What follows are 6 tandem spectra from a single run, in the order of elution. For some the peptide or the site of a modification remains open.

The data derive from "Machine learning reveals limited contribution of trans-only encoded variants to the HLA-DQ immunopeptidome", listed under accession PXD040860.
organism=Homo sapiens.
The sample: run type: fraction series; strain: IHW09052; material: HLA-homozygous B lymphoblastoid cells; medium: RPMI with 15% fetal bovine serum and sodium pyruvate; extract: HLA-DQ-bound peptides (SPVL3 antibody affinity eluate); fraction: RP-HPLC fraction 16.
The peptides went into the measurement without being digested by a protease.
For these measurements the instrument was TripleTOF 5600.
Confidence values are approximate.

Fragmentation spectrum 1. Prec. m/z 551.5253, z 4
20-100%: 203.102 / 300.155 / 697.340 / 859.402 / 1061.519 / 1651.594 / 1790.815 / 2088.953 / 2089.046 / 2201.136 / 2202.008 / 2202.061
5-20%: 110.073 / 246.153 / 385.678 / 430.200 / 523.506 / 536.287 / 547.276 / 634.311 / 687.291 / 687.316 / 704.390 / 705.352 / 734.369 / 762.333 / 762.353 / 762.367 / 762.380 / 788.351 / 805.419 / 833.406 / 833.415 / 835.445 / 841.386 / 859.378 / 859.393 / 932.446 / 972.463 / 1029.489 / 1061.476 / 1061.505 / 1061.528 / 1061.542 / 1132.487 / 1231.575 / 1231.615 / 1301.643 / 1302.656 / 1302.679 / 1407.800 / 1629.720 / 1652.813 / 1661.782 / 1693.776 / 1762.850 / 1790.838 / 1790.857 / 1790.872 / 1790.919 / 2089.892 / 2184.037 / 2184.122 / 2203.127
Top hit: LPSRDSSGTAVAPENRHQPPS [0.90]
Modified residues: none
Calculated monoisotopic mass: 2202.0778 Da
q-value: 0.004
Protein's organism: Homo sapiens
Peaks accounted for: [(110.073, "immonium H"), (203.102, "y2"), (300.155, "y3"), (536.287, "b11++"), (547.276, "precursor-NH3++++"), (634.311, "int(PENRH)"), (697.340, "y20+++"), (762.367, "int(PENRHQ)"), (972.463, "b10"), (1061.519, "y9"), (1231.615, "y11"), (1302.656, "y12")]

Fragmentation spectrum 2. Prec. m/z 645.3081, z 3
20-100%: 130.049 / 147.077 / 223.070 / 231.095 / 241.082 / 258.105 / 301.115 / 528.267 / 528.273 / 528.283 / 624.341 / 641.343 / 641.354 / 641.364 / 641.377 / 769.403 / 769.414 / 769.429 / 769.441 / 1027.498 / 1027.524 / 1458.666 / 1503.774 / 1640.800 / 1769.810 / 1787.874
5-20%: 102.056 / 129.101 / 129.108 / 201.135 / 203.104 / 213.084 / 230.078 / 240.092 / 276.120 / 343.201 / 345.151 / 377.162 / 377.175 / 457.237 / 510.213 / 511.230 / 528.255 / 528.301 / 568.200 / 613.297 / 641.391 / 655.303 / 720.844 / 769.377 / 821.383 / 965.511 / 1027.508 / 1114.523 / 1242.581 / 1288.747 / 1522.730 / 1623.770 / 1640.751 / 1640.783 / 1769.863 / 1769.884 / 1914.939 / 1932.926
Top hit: KVDNALQSGNSQESVTEQ [0.99]
Modified residues: none
Calculated monoisotopic mass: 1932.9025 Da
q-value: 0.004
Peaks accounted for: [(102.056, "immonium E"), (130.049, "y1-NH3"), (147.077, "y1"), (203.104, "int(TE-CO)"), (213.084, "int(TE-H2O)"), (230.078, "int(DN)"), (231.095, "int(TE)"), (258.105, "y2-H2O"), (276.120, "y2"), (301.115, "int(DNA)"), (343.201, "b3"), (377.162, "y3"), (457.237, "b4"), (511.230, "b5-NH3"), (528.273, "b5"), (613.297, "b12-NH3++"), (624.341, "b6-NH3"), (641.364, "b6"), (720.844, "b14-H2O++"), (769.414, "b7"), (821.383, "b16-NH3++"), (1027.524, "b10"), (1114.523, "b11"), (1242.581, "b12"), (1458.666, "b14"), (1640.783, "b16-H2O"), (1769.810, "b17-H2O"), (1787.874, "b17")]

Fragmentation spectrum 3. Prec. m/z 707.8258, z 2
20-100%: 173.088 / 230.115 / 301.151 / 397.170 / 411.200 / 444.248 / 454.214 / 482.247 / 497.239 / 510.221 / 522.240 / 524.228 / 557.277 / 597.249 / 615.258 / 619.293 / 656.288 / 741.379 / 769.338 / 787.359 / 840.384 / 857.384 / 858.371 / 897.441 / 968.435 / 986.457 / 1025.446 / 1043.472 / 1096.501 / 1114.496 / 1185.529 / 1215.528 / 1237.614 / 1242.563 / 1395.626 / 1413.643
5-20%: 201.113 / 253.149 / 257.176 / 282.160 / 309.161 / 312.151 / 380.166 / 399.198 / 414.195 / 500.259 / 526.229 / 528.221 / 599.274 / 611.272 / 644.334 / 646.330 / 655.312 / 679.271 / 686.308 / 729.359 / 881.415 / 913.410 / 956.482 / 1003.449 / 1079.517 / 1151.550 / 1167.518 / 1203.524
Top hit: SPTEEAATAGAGAAGPG [0.99]
Modified residues: none
Calculated monoisotopic mass: 1413.6372 Da
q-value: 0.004
Protein's organism: Homo sapiens
Peaks accounted for: [(173.088, "y2"), (230.115, "y3"), (301.151, "y4"), (397.170, "b4-H2O"), (500.259, "y7"), (526.229, "b5-H2O"), (557.277, "y8"), (597.249, "b6-H2O"), (599.274, "int(PTEEAA)"), (615.258, "b6"), (686.308, "b7"), (729.359, "y10"), (769.338, "b8-H2O"), (787.359, "b8"), (840.384, "b9-H2O"), (858.371, "b9"), (968.435, "b11-H2O"), (986.457, "b11"), (1025.446, "b12-H2O"), (1043.472, "b12"), (1096.501, "b13-H2O"), (1114.496, "b13"), (1167.518, "b14-H2O"), (1185.529, "b14"), (1242.563, "b15")]

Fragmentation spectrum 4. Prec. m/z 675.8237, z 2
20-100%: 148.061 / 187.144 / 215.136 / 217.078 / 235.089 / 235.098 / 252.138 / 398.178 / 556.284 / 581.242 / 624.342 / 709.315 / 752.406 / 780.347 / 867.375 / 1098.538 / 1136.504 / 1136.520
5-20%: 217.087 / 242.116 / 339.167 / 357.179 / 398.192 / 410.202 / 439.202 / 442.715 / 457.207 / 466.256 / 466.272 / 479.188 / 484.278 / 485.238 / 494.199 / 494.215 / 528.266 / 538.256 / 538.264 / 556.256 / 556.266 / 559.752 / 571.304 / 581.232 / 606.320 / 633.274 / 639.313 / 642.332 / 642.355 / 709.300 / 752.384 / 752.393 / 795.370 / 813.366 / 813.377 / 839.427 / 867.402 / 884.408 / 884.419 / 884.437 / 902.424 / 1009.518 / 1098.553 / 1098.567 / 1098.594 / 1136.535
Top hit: TLPTASAGASTSASE [0.98]
Modified residues: none
Calculated monoisotopic mass: 1349.6311 Da
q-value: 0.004
Protein's organism: Homo sapiens
Peaks accounted for: [(148.061, "y1"), (187.144, "a2"), (215.136, "b2"), (217.078, "y2-H2O"), (235.089, "y2"), (357.179, "int(PTAS)"), (466.272, "b5-H2O"), (484.278, "b5"), (485.238, "int(PTASAG)"), (494.215, "y5"), (571.304, "b6"), (581.242, "y6"), (624.342, "b7-H2O"), (642.355, "b7"), (709.300, "y8"), (752.393, "b9-H2O"), (780.347, "y9"), (839.427, "b10-H2O"), (867.375, "y10"), (1098.538, "b13-H2O"), (1136.504, "y13")]

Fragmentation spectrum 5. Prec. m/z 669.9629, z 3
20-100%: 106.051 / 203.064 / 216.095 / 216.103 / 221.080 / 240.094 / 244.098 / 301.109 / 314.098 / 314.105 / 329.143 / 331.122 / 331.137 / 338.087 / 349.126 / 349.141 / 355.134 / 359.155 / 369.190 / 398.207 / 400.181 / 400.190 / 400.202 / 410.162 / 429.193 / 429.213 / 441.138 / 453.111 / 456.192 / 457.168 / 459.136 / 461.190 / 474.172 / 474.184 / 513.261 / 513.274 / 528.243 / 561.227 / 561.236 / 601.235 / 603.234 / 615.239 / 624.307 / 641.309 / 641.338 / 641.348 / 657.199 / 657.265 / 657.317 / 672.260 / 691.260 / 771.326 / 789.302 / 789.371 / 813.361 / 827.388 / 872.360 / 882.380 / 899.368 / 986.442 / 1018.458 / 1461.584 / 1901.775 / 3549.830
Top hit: VDNALQSGNSQESVTEQDS [0.90]
Modified residues: none
Calculated monoisotopic mass: 2006.8665 Da
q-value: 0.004
Peaks accounted for: [(106.051, "y1"), (203.064, "y2-H2O"), (221.080, "y2"), (329.143, "b3"), (331.122, "y3-H2O"), (349.141, "y3"), (359.155, "int(TEQ)"), (400.181, "b4"), (474.184, "int(TEQD)"), (513.261, "b5"), (561.227, "y5-H2O"), (624.307, "b6-NH3"), (641.338, "b6"), (882.380, "b9-NH3"), (986.442, "b10")]

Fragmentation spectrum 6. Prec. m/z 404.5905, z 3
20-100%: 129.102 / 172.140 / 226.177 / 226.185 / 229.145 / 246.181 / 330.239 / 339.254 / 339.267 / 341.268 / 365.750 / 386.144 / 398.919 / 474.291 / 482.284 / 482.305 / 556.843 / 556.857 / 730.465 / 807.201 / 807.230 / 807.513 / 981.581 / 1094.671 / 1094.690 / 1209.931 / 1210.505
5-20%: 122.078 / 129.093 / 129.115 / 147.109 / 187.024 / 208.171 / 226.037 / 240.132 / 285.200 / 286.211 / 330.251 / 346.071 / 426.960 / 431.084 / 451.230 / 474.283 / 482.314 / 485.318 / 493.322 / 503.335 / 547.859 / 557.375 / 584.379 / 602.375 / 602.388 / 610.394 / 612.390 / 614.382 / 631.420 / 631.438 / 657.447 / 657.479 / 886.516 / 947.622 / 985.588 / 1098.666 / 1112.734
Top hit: none found